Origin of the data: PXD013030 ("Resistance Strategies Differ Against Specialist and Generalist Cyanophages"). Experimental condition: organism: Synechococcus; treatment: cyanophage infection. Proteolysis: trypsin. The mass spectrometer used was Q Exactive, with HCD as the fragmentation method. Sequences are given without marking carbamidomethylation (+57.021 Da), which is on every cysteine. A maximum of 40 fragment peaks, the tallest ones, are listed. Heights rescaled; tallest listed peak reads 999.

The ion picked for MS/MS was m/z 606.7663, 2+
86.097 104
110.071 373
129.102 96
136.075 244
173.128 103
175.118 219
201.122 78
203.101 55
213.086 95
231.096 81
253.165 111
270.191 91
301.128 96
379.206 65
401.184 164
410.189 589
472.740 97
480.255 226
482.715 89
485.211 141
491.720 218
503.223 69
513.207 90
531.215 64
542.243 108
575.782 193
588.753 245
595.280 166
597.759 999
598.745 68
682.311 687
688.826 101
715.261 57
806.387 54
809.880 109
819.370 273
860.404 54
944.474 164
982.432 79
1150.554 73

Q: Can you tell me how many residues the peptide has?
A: 10 amino acid residues.

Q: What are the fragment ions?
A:
ion	m/z
y1	175.118
y4	480.255
y5	595.280
y6	682.311
y7	819.370
y7(2+)	410.189
y8	982.432
y8(2+)	491.720
y9(2+)	542.243
b2	231.096
b4	531.215
y7-H2O(2+)	401.184
y8-H2O(2+)	482.715
b2-H2O	213.086
b4-H2O	513.207
b6-H2O	715.261
a2	203.101
a4	503.223
prec-H2O(2+)	597.759
YH internal	301.128
imm(H)	110.071
imm(Y)	136.075

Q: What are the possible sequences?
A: ETYHSDGTFR - 99%

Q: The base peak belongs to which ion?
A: The signal at m/z 597.759 is annotated prec-H2O(2+): the whole peptide after loss of water.

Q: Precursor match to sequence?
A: theoretical_mz=606.7676; error=-2.2 ppm.